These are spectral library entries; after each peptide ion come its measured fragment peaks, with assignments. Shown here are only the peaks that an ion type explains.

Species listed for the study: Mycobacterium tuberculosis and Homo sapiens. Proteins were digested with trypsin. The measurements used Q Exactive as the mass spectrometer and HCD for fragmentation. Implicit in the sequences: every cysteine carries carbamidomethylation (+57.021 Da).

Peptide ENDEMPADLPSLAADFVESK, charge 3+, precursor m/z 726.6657
102.055 = 84 a1 | 120.081 = 664 Imm-F | 129.102 = 279 y1-18 | 130.086 = 124 y1-17 | 147.112 = 124 y1
157.096 = 244 int. PS-28 | 167.081 = 363 int. PS-18 | 185.091 = 456 int. PS | 226.081 = 142 b2-18 | 230.077 = 81 int. ND
234.144 = 309 y2 | 245.075 = 134 int. DE | 263.104 = 72 int. DF | 280.165 = 115 int. LPS-18 | 284.123 = 1000 int. PAD
298.177 = 83 int. LPS | 341.107 = 328 b3-18 | 345.176 = 266 y3-18 | 359.117 = 94 b3 | 363.186 = 256 y3
369.212 = 171 int. PSLA | 376.117 = 100 int. DEM | 397.204 = 144 int. PADL | 462.257 = 111 y4 | 470.150 = 330 b4-18
488.161 = 137 b4 | 582.300 = 304 y11(2+) | 602.181 = 77 b5-17 | 609.323 = 354 y5 | 619.199 = 262 b5
724.347 = 307 y6 | 795.385 = 443 y7 | 866.417 = 406 y8 | 979.514 = 235 y9 | 1066.523 = 281 y10
1163.577 = 386 y11
Estimated probability: 99%

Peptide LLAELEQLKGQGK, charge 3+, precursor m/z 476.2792
101.071 = 75 Imm-Q | 102.055 = 151 Imm-E | 129.102 = 424 y1-18 | 130.086 = 117 y1-17 | 147.112 = 159 y1
199.180 = 1000 a2 | 204.134 = 119 y2 | 227.175 = 587 b2 | 314.171 = 107 int. LAE | 372.186 = 49 y4-17
389.213 = 245 y4 | 435.244 = 57 y8-18(2+) | 500.791 = 99 y9(2+) | 517.308 = 184 y5 | 556.308 = 62 y10-18(2+)
600.829 = 93 y11(2+) | 630.392 = 129 y6 | 741.423 = 116 y7-17 | 758.446 = 86 y7 | 869.481 = 56 y8-18
887.491 = 170 y8 | 1000.577 = 76 y9
Estimated probability: 99%

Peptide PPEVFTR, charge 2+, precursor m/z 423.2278
112.087 = 80 Imm-R-17 | 120.080 = 1000 Imm-F | 158.092 = 111 y1-17 | 175.118 = 402 y1 | 177.101 = 58 b2-18
259.139 = 68 y2-17 | 276.169 = 101 y2 | 326.170 = 100 int. PEV | 374.701 = 160 y6(2+) | 406.206 = 48 y3-17
522.302 = 330 y4 | 651.343 = 352 y5 | 748.395 = 584 y6
Estimated probability: 98%